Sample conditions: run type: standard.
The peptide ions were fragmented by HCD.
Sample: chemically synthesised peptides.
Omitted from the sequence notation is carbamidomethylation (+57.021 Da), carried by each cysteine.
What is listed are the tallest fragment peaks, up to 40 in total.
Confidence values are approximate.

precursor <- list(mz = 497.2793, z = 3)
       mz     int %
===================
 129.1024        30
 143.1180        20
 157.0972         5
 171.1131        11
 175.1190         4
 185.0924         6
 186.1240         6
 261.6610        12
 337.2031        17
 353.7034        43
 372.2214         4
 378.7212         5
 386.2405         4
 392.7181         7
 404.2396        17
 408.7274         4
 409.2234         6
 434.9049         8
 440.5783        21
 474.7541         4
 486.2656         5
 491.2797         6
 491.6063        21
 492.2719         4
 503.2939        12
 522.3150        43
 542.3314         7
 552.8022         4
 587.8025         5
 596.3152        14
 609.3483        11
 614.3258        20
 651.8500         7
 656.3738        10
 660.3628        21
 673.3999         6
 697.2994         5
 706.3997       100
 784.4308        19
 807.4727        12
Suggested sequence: AVKSGVGGQPSPHIR, probability 99%
Theoretical neutral mass: 1488.8161 Da
Intensity explained: 79%
Backbone bonds with an ion: 9 of 14
Neutral mass: 1488.816 Da
Order taken from the database: A1-V2, G5-V6, P12-I14
Fragment assignments: y6 = 706.3997; y4 = 522.3150; y6^2 = 353.7034; int(GV-CO) = 129.1024; precursor-NH3^3 = 491.6063; y13^3 = 440.5783; y13^2 = 660.3628; a2 = 143.1180; b9 = 784.4308; y12^2 = 596.3152; y4^2 = 261.6610; b2 = 171.1131; y5 = 609.3483; b8 = 656.3738; y13-NH3^2 = 651.8500; b6 = 542.3314; b9^2 = 392.7181; int(PS) = 185.0924; precursor-H2O^3 = 491.2797; y7-NH3^2 = 409.2234; y12-NH3^2 = 587.8025; int(GV) = 157.0972; y1 = 175.1190; y9^2 = 474.7541; y7-H2O^2 = 408.7274; b4 = 386.2405; int(VKSG) = 372.2214; y11^2 = 552.8022